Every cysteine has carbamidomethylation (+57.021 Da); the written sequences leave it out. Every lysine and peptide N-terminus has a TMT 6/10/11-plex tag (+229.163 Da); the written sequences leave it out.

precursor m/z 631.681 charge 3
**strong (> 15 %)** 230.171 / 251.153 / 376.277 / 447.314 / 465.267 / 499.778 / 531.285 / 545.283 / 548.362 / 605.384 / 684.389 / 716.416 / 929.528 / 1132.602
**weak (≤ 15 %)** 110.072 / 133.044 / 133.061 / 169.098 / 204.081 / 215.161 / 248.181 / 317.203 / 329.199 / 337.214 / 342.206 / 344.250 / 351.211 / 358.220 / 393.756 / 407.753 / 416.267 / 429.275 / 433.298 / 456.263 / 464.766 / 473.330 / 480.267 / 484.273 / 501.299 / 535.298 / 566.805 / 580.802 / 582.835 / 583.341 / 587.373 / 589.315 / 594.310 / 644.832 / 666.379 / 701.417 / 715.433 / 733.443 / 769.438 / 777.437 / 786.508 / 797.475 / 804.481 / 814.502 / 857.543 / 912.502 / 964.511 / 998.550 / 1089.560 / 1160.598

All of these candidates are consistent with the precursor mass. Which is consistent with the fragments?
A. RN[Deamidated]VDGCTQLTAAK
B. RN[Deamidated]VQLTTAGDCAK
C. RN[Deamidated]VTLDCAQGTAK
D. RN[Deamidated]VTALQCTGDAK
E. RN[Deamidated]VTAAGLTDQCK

Choose C, RN[Deamidated]VTLDCAQGTAK. b and y ion matches: 4 for A, 4 for B, 20 for C, 6 for D and 5 for E.

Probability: 99%
Peaks accounted for: 133.044 imm. C(cam), 230.171 tag ion, 251.153 b2²⁺, 342.206 b4-H2O²⁺, 351.211 b4²⁺, 358.220 y5-H2O²⁺, 376.277 y1, 407.753 b5²⁺, 447.314 y2, 456.263 b6-H2O²⁺, 465.267 b6²⁺, 484.273 b2-NH3, 501.299 b2, 545.283 b7²⁺, 548.362 y3, 580.802 b8²⁺, 583.341 b3-NH3, 587.373 y4-H2O, 605.384 y4, 644.832 b9²⁺, 684.389 b4-NH3, 701.417 b4, 715.433 y5-H2O, 716.416 y5-NH3, 733.443 y5, 786.508 a5, 797.475 b5-NH3, 804.481 y6, 814.502 b5, 912.502 b6-NH3, 929.528 b6, 964.511 y7, 1089.560 b7, 1132.602 a8, 1160.598 b8